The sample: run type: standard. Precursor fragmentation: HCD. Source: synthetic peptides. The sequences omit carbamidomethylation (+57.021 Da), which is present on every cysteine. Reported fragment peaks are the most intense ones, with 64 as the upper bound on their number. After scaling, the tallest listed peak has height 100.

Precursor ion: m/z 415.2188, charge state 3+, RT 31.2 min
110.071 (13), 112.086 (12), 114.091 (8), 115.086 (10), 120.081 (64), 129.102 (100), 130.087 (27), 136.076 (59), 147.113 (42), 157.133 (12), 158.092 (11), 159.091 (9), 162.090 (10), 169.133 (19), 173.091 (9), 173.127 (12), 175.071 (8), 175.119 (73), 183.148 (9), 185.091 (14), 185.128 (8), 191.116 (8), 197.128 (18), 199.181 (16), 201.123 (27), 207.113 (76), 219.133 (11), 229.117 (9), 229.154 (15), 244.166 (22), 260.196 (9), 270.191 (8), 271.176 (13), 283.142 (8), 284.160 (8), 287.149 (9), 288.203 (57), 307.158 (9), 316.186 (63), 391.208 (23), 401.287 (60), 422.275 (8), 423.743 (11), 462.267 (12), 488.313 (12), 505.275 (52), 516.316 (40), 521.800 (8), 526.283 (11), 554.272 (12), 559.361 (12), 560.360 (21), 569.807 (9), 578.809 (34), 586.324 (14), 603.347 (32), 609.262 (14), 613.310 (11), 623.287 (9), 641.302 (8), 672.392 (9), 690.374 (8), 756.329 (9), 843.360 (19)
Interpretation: SFRYSSDLIR
ID confidence: 0.99
Next best: -
Modifications: none
Mass error: -0.9 ppm
Matched intensity: 55%
Neutral mass: 1242.635 Da
Interpreted peaks: 175.119 = y1; 288.203 = y2; 401.287 = y3; 516.316 = y4; 603.347 = y5; 690.374 = y6; 505.275 = y8^2; 578.809 = y9^2; 391.208 = b3; 554.272 = b4; 641.302 = b5; 843.360 = b7; 158.092 = y1-NH3; 270.191 = y2-H2O; 271.176 = y2-NH3; 586.324 = y5-NH3; 569.807 = y9-H2O^2; 623.287 = b5-H2O; 207.113 = a2; 613.310 = a5; 175.071 = int(SS); 201.123 = int(DL-CO); 229.117 = int(DL); 112.086 = imm R-NH3; 120.081 = imm F; 136.076 = imm Y